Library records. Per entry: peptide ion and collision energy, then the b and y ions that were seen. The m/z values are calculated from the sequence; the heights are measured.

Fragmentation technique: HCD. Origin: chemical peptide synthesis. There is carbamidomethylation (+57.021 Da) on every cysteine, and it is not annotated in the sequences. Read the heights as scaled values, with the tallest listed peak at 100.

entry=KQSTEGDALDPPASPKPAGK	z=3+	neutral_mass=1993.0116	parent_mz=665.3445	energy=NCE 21
372.224   1 "y4"
426.751   1 "y9++"
475.277   100 "y10++"
523.243   5 "b10++"
532.790   6 "y11++"
571.770   1 "b11++"
597.372   1 "y6"
624.851   1 "y13++"
684.404   1 "y7"
746.332   1 "b7"
817.369   4 "b8"
852.494   6 "y9"
869.436   3 "y18++"
930.453   4 "b9"
933.466   5 "y19++"
949.547   8 "y10"
1045.480   44 "b10"
1064.573   3 "y11"

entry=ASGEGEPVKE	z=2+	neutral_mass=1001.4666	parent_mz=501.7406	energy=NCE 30
148.060   40 "y1"
159.076   50 "b2"
276.155   78 "y2"
345.140   10 "b4"
375.224   20 "y3"
394.195   6 "y7++"
466.222   12 "y9++"
472.277   76 "y4"
628.257   19 "b7"
658.341   66 "y6"
727.326   27 "b8"
787.383   16 "y7"
844.405   100 "y8"
931.437   27 "y9"

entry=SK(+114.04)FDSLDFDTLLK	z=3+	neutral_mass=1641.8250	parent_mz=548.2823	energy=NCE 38
147.113   44 "y1"
187.144   12 "y3++"
260.197   63 "y2"
330.177   44 "b2"
340.156   6 "b5++"
368.716   4 "y6++"
373.281   25 "y3"
474.329   56 "y4"
477.246   32 "b3"
589.356   78 "y5"
592.273   42 "b4"
679.305   73 "b5"
736.424   68 "y6"
792.389   10 "b6"
851.451   100 "y7"
907.416   10 "b7"
964.535   6 "y8"
1051.567   5 "y9"

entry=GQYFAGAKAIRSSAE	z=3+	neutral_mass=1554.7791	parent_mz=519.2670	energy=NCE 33
148.060   11 "y1"
186.087   38 "b2"
219.098   2 "y2"
349.151   3 "b3"
431.243   5 "y8++"
466.762   3 "y9++"
495.272   18 "y10++"
530.791   49 "y11++"
549.263   7 "y5"
604.325   50 "y12++"
662.347   10 "y6"
685.857   100 "y13++"
733.384   25 "y7"
861.479   11 "y8"
932.516   4 "y9"
989.537   12 "y10"
1060.575   13 "y11"